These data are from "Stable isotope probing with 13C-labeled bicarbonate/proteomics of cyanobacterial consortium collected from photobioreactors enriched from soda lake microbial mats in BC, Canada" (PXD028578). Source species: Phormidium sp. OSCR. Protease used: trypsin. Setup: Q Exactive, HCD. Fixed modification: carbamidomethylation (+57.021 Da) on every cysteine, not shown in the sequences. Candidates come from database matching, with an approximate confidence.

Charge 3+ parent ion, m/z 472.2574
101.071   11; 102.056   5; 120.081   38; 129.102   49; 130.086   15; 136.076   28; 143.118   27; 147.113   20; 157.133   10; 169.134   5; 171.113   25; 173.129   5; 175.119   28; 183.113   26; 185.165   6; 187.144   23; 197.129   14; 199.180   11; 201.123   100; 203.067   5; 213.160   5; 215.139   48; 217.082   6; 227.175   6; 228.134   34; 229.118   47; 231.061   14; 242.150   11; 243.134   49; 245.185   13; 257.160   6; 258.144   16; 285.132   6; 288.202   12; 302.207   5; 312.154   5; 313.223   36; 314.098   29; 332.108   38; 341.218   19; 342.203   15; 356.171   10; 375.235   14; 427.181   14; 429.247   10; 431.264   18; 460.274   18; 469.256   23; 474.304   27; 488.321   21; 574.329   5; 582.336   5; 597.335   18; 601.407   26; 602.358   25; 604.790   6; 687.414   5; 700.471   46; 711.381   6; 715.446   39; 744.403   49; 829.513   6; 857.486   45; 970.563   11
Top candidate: IDDTIIFHALEK, probability 0.99
Modifications: none
Molecular formula: C65H103N15O20
Mass error: -0.0 ppm
Matched intensity: 42%
Cleavages seen: 7 of 11
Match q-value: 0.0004
Residues the ladder does not order: I1-D2, D3-T4, A9-E11
Peak assignments: 147.113 = y1; 460.274 = y4; 597.335 = y5; 744.403 = y6; 857.486 = y7; 429.247 = y7++; 970.563 = y8; 229.118 = b2; 129.102 = y1-H2O; 130.086 = y1-NH3; 258.144 = y2-H2O; 427.181 = b4-H2O; 201.123 = a2; 314.098 = int. DDT-H2O; 332.108 = int. DDT; 356.171 = int. FHA; 469.256 = int. IFHA; 102.056 = E immonium; 120.081 = F immonium